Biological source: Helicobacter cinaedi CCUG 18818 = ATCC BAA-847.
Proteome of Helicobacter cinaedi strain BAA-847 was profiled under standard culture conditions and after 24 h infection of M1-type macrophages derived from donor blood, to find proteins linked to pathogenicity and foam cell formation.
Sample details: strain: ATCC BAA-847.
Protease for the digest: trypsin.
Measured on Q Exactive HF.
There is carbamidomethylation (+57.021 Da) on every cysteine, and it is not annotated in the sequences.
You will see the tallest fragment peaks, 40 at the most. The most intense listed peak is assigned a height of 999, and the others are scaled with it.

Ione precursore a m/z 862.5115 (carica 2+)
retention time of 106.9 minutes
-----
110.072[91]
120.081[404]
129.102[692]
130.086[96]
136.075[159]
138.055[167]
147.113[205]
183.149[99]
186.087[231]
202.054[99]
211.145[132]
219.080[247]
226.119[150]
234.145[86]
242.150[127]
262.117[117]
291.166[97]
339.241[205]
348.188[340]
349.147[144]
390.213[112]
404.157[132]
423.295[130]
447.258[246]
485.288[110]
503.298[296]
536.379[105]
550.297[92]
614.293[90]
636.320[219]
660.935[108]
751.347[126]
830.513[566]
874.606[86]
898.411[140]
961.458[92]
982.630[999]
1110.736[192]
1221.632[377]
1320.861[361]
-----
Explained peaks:
| m/z | ion |
|---|---|
| 129.102 | y1-18 |
| 130.086 | y1-17 |
| 147.113 | y1 |
| 219.080 | b2 |
| 226.119 | b3-64 |
| 234.145 | y2 |
| 291.166 | y3 |
| 339.241 | PLK internal |
| 348.188 | y4 |
| 404.157 | b4 |
| 423.295 | PVLL internal |
| 447.258 | y5 |
| 536.379 | PVLLI internal |
| 550.297 | b6-64 |
| 614.293 | b6 |
| 660.935 | y13(2+) |
| 830.513 | parent-64(2+) |
| 982.630 | y10 |
| 1320.861 | y13 |
Rank 1: AM[Oxidation]ANPLKPVLLIVGGSK
Probability correct: 99%
Modified residues: oxidation on M2
Theoretical neutral mass: 1723.0066 Da
Precursor mass error: +1.1 ppm
Explained intensity: 58%
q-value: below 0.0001
Neutral mass: 1723.008 Da
Residues the ladder does not order: A1-M2, A3-N4, P5-L6, P8-I12